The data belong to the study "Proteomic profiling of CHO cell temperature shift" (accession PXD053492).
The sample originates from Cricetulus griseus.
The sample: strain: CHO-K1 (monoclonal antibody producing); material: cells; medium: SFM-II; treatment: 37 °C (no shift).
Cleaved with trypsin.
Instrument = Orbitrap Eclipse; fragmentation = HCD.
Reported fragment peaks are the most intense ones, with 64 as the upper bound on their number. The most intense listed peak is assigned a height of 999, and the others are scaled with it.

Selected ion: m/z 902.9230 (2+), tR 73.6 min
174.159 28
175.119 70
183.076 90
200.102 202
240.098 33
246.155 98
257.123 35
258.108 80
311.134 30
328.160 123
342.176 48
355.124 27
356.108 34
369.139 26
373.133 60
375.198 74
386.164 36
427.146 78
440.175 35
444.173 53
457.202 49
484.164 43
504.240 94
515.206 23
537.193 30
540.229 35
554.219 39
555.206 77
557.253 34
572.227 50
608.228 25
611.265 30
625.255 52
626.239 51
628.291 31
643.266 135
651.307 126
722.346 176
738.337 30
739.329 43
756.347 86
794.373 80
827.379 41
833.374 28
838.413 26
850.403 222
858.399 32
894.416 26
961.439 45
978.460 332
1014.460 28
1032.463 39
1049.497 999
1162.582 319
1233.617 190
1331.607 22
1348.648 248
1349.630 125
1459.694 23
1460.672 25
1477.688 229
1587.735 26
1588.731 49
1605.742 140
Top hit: AQQEDAIAQQAFEEAR - 0.99
Mods: none
Elemental formula: C75H117N23O29
Mass error: -4.0 ppm
Backbone bonds with an ion: 14 of 15
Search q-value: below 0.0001
Precursor neutral mass: 1803.831 Da
Residues whose order the peaks leave open: A1-Q2
Assigned peaks: 175.119 y1, 246.155 y2, 375.198 y3, 504.240 y4, 651.307 y5, 722.346 y6, 850.403 y7, 978.460 y8, 1049.497 y9, 1162.582 y10, 1233.617 y11, 1348.648 y12, 1477.688 y13, 1605.742 y14, 200.102 b2, 328.160 b3, 457.202 b4, 572.227 b5, 643.266 b6, 756.347 b7, 827.379 b8, 833.374 y7-NH3, 961.439 y8-NH3, 1032.463 y9-NH3, 1331.607 y12-NH3, 1460.672 y13-NH3, 1587.735 y14-H2O, 1588.731 y14-NH3, 794.373 y14-H2O^2+, 858.399 y15-H2O^2+, 183.076 b2-NH3, 311.134 b3-NH3, 440.175 b4-NH3, 554.219 b5-H2O, 555.206 b5-NH3, 625.255 b6-H2O, 626.239 b6-NH3, 738.337 b7-H2O, 739.329 b7-NH3, 894.416 p-NH3^2+, 240.098 internal QE-H2O, 257.123 internal QQ, 258.108 internal QE, 355.124 internal QED-H2O, 373.133 internal QED, 386.164 internal QQE, 444.173 internal QEDA